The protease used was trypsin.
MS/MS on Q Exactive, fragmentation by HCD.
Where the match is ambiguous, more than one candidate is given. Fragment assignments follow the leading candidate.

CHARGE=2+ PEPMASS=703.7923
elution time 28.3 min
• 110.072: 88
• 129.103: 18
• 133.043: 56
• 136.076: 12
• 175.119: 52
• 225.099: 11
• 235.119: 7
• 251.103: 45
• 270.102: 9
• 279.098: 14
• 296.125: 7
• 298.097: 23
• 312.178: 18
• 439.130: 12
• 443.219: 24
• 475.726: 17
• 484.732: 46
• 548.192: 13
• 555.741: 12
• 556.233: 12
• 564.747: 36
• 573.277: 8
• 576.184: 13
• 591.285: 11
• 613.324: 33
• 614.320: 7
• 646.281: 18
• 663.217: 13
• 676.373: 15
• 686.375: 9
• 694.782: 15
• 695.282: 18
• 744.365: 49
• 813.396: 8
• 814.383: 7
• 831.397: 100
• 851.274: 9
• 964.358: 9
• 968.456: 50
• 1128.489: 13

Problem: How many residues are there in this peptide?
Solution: 11 residues.

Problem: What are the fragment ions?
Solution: y7 = 831.397 | imm(H) = 110.072 | imm(C(cam)) = 133.043 | y1 = 175.119 | y8 = 968.456 | y6 = 744.365 | y8^2+ = 484.732 | a2 = 251.103 | y9^2+ = 564.747 | y5 = 613.324 | y3 = 443.219 | int. C(cam)H = 298.097 | y2 = 312.178 | p-17^2+ = 695.282 | y10^2+ = 646.281 | y8-18^2+ = 475.726 | p-18^2+ = 694.782 | b2 = 279.098 | b5 = 663.217 | y9 = 1128.489 | a4 = 548.192 | b4 = 576.184 | imm(Y) = 136.076 | b3 = 439.130 | y9-17^2+ = 556.233 | y9-18^2+ = 555.741 | int. HS = 225.099 | int. C(cam)H-28 = 270.102 | b7 = 851.274 | b8 = 964.358

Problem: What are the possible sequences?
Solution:
1. DYC(cam)HSMGIMHR, probability 0.99

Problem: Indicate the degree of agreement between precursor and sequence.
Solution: Theoretical m/z = 703.7917, thus error = +0.8 ppm.

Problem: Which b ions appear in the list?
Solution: b2, b3, b4, b5, b7 and b8.

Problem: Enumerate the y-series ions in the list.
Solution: y1, y2, y3, y5, y6, y7, y8, y9 and y10.

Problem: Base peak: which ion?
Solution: The identity of the m/z 831.397 peak is y7: the last 7 residues (SMGIMHR), charge 1+.